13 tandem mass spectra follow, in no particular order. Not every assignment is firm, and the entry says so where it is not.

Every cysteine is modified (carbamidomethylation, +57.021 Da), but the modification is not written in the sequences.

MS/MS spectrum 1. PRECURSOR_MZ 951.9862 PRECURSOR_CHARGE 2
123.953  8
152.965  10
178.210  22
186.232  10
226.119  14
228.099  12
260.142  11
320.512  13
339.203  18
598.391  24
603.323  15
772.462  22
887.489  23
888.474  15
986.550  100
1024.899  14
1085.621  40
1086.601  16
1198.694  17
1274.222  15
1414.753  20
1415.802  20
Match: SSANETDLVVDSSPQILK
Reliability: very likely, 90%
PTMs: none
Calculated monoisotopic mass: 1901.9582 Da
Precursor error: -0.2 ppm
Backbone bonds with an ion: 7 of 17
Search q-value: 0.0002
Protein's organism: Trichoplusia ni
Residues the ladder does not order: S1-E5, T6-D7, P14-K18
Marked peaks: 598.391 is y5 | 772.462 is y7 | 887.489 is y8 | 986.550 is y9 | 1085.621 is y10 | 1198.694 is y11 | 1414.753 is y13 | 228.099 is b3-H2O | 226.119 is PQ internal | 339.203 is PQI internal

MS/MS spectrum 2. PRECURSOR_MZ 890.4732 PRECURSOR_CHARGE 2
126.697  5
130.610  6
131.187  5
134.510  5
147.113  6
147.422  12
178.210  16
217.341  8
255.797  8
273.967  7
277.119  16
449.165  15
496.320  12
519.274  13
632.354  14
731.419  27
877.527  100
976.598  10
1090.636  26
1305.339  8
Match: FEGDLQNVPANVHLVK
Reliability: very likely, 90%
PTMs: none
Calculated monoisotopic mass: 1778.9315 Da
Precursor error: +0.2 ppm
Backbone bonds with an ion: 7 of 15
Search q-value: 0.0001
Protein's organism: Trichoplusia ni
Residues the ladder does not order: F1-E2, G3-D4, L5-Q6, P9-V12, H13-V15
Marked peaks: 147.113 is y1 | 496.320 is y4 | 877.527 is y8 | 976.598 is y9 | 1090.636 is y10 | 277.119 is b2 | 449.165 is b4 | 632.354 is PANVHL internal

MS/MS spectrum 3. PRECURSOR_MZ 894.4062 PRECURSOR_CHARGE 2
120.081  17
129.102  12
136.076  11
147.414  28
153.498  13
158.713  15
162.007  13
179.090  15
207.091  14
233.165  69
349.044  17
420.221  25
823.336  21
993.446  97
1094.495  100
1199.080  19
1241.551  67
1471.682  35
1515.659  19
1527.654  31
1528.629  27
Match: LFGNDFTVACNETSGR
Reliability: very likely, 90%
PTMs: only the fixed ones
Calculated monoisotopic mass: 1786.7944 Da
Precursor error: +1.9 ppm
Backbone bonds with an ion: 6 of 15
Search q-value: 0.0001
Protein's organism: Trichoplusia ni
Residues the ladder does not order: L1-F2, G3-D5, V8-A9, C10-E12, T13-R16
Marked peaks: 420.221 is y4 | 823.336 is y7 | 993.446 is y9 | 1094.495 is y10 | 1241.551 is y11 | 1527.654 is y14 | 233.165 is a2 | 120.081 is immonium F

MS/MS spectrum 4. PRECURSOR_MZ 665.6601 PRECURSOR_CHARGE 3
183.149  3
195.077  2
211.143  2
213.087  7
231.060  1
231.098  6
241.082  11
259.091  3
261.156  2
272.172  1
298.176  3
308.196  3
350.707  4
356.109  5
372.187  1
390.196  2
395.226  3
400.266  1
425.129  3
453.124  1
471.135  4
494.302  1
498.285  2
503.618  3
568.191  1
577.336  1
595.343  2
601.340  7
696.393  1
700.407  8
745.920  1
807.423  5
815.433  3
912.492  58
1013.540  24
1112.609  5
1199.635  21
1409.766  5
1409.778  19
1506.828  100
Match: EEDDPPLSVTPDVSNKPR
Reliability: near certain, 99%
PTMs: none
Calculated monoisotopic mass: 1993.9593 Da
Precursor error: -0.4 ppm
Backbone bonds with an ion: 12 of 17
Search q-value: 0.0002
Protein's organism: Trichoplusia ni
Residues the ladder does not order: P6-L7, S14-N15, P17-R18
Marked peaks: 272.172 is y2 | 400.266 is y3 | 601.340 is y5 | 700.407 is y6 | 350.707 is y6^2 | 815.433 is y7 | 912.492 is y8 | 1013.540 is y9 | 1112.609 is y10 | 1199.635 is y11 | 1409.778 is y13 | 1506.828 is y14 | 259.091 is b2 | 696.393 is y13-H2O^2 | 241.082 is b2-H2O | 356.109 is b3-H2O | 471.135 is b4-H2O | 568.191 is b5-H2O | 231.098 is a2 | 183.149 is PL-CO internal | 211.143 is PL internal | 213.087 is DP internal | 231.060 is DD internal | 298.176 is PLS internal | 308.196 is PPL internal | 395.226 is PPLS internal | 595.343 is PPLSVT internal

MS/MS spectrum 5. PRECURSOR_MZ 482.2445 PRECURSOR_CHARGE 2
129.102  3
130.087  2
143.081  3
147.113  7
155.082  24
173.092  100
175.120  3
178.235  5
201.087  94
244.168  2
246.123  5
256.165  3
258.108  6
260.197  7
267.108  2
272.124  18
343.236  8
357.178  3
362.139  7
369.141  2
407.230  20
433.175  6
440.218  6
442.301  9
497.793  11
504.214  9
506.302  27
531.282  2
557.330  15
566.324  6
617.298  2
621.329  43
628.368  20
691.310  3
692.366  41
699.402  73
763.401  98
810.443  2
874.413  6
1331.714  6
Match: AEAADVM[Oxidation]IK
Reliability: near certain, 99%
PTMs: oxidation on M7
Calculated monoisotopic mass: 962.4743 Da
Precursor error: +0.2 ppm
Backbone bonds with an ion: 7 of 8
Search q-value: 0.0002
Protein's organism: Trichoplusia ni
Residues the ladder does not order: A1-E2
Marked peaks: 147.113 is y1 | 260.197 is y2 | 407.230 is y3 | 506.302 is y4 | 621.329 is y5 | 692.366 is y6 | 763.401 is y7 | 201.087 is b2 | 272.124 is b3 | 129.102 is y1-H2O | 130.087 is y1-NH3 | 343.236 is y3-CH4SO | 442.301 is y4-CH4SO | 557.330 is y5-CH4SO | 628.368 is y6-CH4SO | 699.402 is y7-CH4SO | 173.092 is a2 | 143.081 is AA internal | 258.108 is AAD internal | 357.178 is AADV internal | 362.139 is DVM[Oxidation] internal | 433.175 is ADVM[Oxidation] internal

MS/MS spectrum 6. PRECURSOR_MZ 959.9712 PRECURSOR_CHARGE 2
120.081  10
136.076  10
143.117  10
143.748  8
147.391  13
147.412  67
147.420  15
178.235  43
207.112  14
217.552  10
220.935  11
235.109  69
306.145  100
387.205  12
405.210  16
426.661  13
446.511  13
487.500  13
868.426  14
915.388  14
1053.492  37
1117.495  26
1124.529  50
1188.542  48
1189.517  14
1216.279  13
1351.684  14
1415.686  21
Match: SFAVVNLAGQQFM[Oxidation]DFTK
Reliability: very likely, 90%
PTMs: oxidation on M13
Calculated monoisotopic mass: 1917.9295 Da
Precursor error: -0.9 ppm
Backbone bonds with an ion: 6 of 16
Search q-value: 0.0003
Protein's organism: Trichoplusia ni
Residues the ladder does not order: S1-F2, N6-L7, G9-K17
Marked peaks: 1117.495 is y9 | 1188.542 is y10 | 1415.686 is y12 | 235.109 is b2 | 306.145 is b3 | 405.210 is b4 | 868.426 is y7-CH4SO | 915.388 is y7-NH3 | 387.205 is b4-H2O | 207.112 is a2 | 120.081 is immonium F

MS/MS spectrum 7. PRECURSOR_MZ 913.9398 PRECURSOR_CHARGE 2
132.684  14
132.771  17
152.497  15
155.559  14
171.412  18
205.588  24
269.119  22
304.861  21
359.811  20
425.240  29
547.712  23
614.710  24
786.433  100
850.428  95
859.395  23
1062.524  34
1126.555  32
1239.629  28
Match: TTQQELFEPLGFNM[Oxidation]R
Reliability: toss-up, 60%
Marked peaks: 850.428 is y7 | 1126.555 is y9 | 1239.629 is y10

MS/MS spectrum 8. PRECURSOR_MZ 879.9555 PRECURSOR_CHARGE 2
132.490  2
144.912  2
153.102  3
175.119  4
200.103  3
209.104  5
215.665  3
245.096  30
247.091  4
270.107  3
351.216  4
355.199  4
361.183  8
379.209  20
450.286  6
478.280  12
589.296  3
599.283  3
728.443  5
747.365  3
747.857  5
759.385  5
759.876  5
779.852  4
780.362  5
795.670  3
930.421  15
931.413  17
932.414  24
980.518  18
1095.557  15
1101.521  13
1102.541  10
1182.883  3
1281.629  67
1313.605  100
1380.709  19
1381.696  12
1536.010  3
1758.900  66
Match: AVAHVWDHDQVVGGLR
Reliability: very likely, 90%
PTMs: none
Calculated monoisotopic mass: 1757.8962 Da
Precursor error: +0.2 ppm
Backbone bonds with an ion: 6 of 15
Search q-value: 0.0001
Residues the ladder does not order: A1-A3, D7-D9, Q10-L15
Marked peaks: 175.119 is y1 | 728.443 is y7 | 1095.557 is y10 | 1281.629 is y11 | 1380.709 is y12 | 759.385 is y13^2 | 379.209 is b4 | 478.280 is b5 | 153.102 is b2-H2O | 351.216 is a4 | 450.286 is a5 | 1758.900 is p

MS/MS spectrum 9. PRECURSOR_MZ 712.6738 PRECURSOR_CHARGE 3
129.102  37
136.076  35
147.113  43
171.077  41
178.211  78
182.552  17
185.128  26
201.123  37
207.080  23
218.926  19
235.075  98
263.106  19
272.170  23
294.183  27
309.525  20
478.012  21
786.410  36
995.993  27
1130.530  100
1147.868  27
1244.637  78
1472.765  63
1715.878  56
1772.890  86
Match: M[Oxidation]SEGGSVDLSDVQRPGNMLK
Reliability: very likely, 90%
PTMs: oxidation on M1
Calculated monoisotopic mass: 2134.9987 Da
Precursor error: +0.4 ppm
Backbone bonds with an ion: 7 of 19
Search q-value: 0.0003
Protein's organism: Trichoplusia ni
Residues the ladder does not order: M1-S2, G5-S6, D8-L9, S10-L19
Marked peaks: 147.113 is y1 | 1244.637 is y11 | 1472.765 is y13 | 786.410 is y14^2 | 1715.878 is y16 | 1772.890 is y17 | 235.075 is b2 | 129.102 is y1-H2O | 171.077 is b2-CH4SO | 207.080 is a2 | 201.123 is LS internal

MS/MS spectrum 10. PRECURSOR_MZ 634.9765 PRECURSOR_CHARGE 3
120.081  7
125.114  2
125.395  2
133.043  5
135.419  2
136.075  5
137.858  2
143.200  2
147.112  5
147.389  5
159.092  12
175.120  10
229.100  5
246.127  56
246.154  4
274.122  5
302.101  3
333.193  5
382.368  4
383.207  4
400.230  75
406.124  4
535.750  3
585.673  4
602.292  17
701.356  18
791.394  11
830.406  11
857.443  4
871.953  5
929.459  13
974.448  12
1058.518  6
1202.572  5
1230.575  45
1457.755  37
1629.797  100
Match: CLGDGRPFAVEVSDPQR
Reliability: near certain, 99%
PTMs: only the fixed ones
Calculated monoisotopic mass: 1901.9054 Da
Precursor error: +1.2 ppm
Backbone bonds with an ion: 9 of 16
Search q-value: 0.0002
Protein's organism: Trichoplusia ni
Residues the ladder does not order: G3-D4, G5-A9, S13-D14, P15-Q16
Marked peaks: 175.120 is y1 | 400.230 is y3 | 602.292 is y5 | 701.356 is y6 | 830.406 is y7 | 929.459 is y8 | 1457.755 is y13 | 1629.797 is y15 | 871.953 is y16^2 | 274.122 is b2 | 974.448 is b9 | 1202.572 is b11 | 383.207 is y3-NH3 | 133.043 is a1 | 246.127 is a2 | 120.081 is immonium F

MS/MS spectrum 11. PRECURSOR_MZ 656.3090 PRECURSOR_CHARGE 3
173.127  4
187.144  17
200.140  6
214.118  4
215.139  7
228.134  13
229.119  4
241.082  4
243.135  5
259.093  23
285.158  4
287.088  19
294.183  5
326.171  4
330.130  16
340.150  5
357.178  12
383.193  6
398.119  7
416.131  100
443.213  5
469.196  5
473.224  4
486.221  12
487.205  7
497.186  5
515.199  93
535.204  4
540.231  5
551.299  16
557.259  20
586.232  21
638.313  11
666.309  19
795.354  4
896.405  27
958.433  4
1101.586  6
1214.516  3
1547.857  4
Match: TLEELDEQITEGADEFK
Reliability: very likely, 90%
PTMs: none
Calculated monoisotopic mass: 1965.9055 Da
Precursor error: -0.2 ppm
Backbone bonds with an ion: 7 of 16
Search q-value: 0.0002
Protein's organism: Trichoplusia ni
Residues the ladder does not order: T1-L2, L5-Q8, G12-E15, F16-K17
Marked peaks: 294.183 is y2 | 666.309 is y6 | 795.354 is y7 | 896.405 is y8 | 215.139 is b2 | 473.224 is b4 | 958.433 is b8 | 326.171 is b3-H2O | 187.144 is a2

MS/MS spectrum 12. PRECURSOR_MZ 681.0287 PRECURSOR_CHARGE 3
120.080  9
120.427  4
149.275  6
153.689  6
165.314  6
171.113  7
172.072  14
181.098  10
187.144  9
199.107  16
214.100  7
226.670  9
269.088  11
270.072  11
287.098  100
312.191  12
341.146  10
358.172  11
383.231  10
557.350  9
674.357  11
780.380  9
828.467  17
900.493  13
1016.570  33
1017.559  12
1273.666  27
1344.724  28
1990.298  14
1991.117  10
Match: GNDVPTIAGTVTQIHNYLK
Reliability: very likely, 90%
PTMs: none
Calculated monoisotopic mass: 2040.0640 Da
Precursor error: +0.1 ppm
Backbone bonds with an ion: 7 of 18
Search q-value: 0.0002
Protein's organism: Trichoplusia ni
Residues the ladder does not order: G1-N2, P5-I7, G9-V11, T12-I14, H15-K19
Marked peaks: 674.357 is y5 | 1016.570 is y8 | 1273.666 is y11 | 1344.724 is y12 | 828.467 is y15^2 | 172.072 is b2 | 287.098 is b3 | 269.088 is b3-H2O | 270.072 is b3-NH3 | 171.113 is PT-CO internal | 181.098 is PT-H2O internal | 199.107 is PT internal | 312.191 is PTI internal | 383.231 is PTIA internal

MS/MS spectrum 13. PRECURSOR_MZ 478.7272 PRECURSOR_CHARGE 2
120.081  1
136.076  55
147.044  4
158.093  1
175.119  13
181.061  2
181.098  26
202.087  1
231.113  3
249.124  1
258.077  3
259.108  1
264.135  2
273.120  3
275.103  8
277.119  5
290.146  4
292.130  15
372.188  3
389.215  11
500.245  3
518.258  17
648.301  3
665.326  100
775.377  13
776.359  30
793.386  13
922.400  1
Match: YQFEVDR
Reliability: near certain, 99%
PTMs: none
Calculated monoisotopic mass: 955.4399 Da
Precursor error: -0.1 ppm
Backbone bonds with an ion: 6 of 6
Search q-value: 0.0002
Residues the ladder does not order: none
Marked peaks: 175.119 is y1 | 290.146 is y2 | 389.215 is y3 | 518.258 is y4 | 665.326 is y5 | 793.386 is y6 | 292.130 is b2 | 158.093 is y1-NH3 | 273.120 is y2-NH3 | 372.188 is y3-NH3 | 500.245 is y4-H2O | 648.301 is y5-NH3 | 775.377 is y6-H2O | 776.359 is y6-NH3 | 275.103 is b2-NH3 | 264.135 is a2 | 249.124 is FE-CO internal | 259.108 is FE-H2O internal | 277.119 is FE internal | 120.081 is immonium F | 136.076 is immonium Y

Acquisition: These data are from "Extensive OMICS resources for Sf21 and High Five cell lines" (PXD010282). Species listed for the study: Spodoptera frugiperda and Trichoplusia ni. Digestion was done with trypsin. Fragment peaks have been charge-reduced to 1+ wherever their charge could be determined.